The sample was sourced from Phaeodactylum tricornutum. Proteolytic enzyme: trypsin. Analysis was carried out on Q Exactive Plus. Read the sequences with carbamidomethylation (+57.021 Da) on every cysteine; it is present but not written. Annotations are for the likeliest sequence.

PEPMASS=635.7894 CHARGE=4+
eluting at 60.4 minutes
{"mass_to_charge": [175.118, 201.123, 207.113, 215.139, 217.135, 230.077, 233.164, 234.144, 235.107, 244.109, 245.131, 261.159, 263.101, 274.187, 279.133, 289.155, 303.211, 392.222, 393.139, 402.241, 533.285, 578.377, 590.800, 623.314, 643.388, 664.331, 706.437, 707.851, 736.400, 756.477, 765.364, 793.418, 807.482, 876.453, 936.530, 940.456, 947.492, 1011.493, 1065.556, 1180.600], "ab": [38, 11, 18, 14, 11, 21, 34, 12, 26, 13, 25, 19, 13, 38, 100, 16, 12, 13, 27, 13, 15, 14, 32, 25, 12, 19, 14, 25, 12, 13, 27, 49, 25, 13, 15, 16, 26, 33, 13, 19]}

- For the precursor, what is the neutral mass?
  Multiplying (m/z − 1.00728) by 4 gives a neutral mass of 2539.128 Da.

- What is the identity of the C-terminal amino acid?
  Arginine, symbol R.

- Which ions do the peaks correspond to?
  175.12: y_1 +R, 303.21: y_2 +K, 578.38: y_4 +FK, 706.44: y_5 +Q, 807.48: y_6 +T, 936.53: y_7 +E, 1065.56: y_8 +E, 533.29: y_8^2, 1180.60: y_9 +D, 590.80: y_9^2, 664.33: y_10^2 +F, 707.85: y_11^2 +S, 765.36: y_12^2 +D, 230.08: b_2 +ND, 393.14: b_3 +Y

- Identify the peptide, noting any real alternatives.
  NDYIDFGWDSFDEETQFKKR (99%)

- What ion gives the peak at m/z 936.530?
  The identity of the m/z 936.530 peak is y_7: the last 7 residues (ETQFKKR), charge 1+.

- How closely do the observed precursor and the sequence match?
  Calc. m/z 635.7896, error -0.3 ppm.